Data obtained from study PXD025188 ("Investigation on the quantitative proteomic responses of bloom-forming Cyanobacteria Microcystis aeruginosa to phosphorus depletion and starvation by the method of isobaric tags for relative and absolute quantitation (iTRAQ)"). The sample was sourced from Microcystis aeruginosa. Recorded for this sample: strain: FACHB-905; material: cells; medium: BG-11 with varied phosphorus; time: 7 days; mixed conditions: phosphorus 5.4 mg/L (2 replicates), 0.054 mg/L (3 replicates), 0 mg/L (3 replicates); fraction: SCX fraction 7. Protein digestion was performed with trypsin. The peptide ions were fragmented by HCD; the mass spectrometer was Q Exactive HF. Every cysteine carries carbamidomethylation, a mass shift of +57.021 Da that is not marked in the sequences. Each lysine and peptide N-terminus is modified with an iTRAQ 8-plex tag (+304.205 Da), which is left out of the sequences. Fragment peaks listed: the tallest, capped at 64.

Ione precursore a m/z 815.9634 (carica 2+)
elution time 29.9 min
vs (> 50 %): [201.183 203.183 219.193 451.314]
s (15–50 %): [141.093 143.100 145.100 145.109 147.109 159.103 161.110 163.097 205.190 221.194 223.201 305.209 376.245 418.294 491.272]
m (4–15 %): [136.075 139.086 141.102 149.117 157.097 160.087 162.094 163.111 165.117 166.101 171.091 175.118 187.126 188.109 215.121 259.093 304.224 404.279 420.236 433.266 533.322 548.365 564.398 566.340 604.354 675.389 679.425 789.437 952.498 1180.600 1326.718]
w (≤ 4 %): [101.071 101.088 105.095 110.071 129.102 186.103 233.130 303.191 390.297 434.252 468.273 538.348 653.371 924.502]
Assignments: 136.08 immonium Y, 305.21 whole tag, 376.25 b1+, 451.31 y1+, 491.27 b2+, 566.34 y2+, 604.35 b3+, 675.39 b4+, 679.43 y3+, 789.44 b5+, 924.50 a6+, 952.50 b6+, 1180.60 b8+
First choice: ADLANYIDK
Confidence: 0.99
Alternative assignments: none close
Chemical formula: C59[13C]14H119N17[15N]2O22 | Calculated mass: 1629.9187 Da | Precursor error: -4.0 ppm | Intensity explained: 22% | Backbone bonds with an ion: 8 of 8 | Source protein: Alpha-1,4 glucan phosphorylase (MAE_04590, B0JNB7) | Position in protein: 19-27 | Taxon: Microcystis aeruginosa | Precursor neutral mass: 1629.912 Da | Order taken from the database: none